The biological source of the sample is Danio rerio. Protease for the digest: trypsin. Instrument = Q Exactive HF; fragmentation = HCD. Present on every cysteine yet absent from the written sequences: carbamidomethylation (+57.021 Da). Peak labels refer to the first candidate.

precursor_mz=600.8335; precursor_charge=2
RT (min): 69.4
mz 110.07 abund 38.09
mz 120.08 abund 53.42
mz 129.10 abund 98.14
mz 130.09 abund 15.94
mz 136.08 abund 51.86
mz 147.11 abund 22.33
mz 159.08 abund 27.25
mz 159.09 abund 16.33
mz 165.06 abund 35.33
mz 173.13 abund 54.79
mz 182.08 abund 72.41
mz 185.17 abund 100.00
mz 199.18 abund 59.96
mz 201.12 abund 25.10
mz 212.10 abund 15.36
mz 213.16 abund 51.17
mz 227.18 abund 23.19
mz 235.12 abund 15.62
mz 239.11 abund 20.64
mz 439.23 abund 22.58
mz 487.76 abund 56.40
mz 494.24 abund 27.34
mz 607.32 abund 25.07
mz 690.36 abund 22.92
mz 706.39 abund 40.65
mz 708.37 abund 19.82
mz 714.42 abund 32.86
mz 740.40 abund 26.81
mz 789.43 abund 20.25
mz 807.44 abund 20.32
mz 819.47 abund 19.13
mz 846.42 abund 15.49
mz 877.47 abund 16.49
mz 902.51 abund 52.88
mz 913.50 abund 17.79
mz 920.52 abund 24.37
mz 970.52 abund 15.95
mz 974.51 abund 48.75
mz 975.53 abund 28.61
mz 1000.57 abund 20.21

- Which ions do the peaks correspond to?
  182.08  y1 +Y
213.16  b2 +LV
706.39  b7
819.47  b8 +I
920.52  b9 +T
902.51  b9-18
185.17  a2
110.07  imm. H
136.08  imm. Y

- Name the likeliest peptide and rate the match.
  LVIDGHAITVY (prob. 99%)

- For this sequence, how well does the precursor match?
  The calculated value is m/z 600.8348, and the resulting error is -2.1 ppm.

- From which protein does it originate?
  Glyceraldehyde-3-phosphate dehydrogenase (gapdh, Q5XJ10), residues 65 to 75.

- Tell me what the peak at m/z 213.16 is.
  m/z 213.16 is b2: the first 2 residues (LV), charge 1+.

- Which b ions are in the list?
  b2, b7, b8 and b9.